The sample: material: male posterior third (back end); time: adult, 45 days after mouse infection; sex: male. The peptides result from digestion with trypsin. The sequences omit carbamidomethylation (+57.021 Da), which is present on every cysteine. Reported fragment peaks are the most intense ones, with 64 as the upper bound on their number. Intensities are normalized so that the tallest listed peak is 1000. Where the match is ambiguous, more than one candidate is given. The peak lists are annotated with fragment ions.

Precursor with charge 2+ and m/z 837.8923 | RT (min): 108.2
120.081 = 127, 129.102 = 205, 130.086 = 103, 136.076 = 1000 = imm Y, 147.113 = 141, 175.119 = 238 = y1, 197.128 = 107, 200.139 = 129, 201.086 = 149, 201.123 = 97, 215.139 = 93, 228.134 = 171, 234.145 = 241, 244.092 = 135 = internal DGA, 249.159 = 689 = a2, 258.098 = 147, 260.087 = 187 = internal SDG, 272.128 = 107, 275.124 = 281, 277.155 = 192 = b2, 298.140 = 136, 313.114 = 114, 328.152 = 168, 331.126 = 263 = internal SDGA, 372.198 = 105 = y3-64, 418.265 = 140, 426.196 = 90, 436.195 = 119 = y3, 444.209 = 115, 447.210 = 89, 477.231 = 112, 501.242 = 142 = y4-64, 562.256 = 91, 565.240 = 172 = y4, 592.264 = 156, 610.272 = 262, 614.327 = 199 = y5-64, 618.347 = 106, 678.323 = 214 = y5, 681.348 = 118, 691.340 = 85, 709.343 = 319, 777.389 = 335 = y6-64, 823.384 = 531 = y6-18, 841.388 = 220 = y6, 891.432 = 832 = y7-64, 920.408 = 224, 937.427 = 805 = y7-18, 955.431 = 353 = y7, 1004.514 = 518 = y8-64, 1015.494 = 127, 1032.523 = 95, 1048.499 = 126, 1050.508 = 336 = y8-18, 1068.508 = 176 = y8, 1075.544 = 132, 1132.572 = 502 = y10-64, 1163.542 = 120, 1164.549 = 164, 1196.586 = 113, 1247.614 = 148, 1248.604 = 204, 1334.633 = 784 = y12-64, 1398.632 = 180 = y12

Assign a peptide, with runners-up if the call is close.
IYSDGAINYLEM(+15.99)NR 99%

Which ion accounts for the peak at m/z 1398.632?
m/z 1398.632: y12, the last 12 residues (SDGAINYLEMNR), charge 1+.

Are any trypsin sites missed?
None.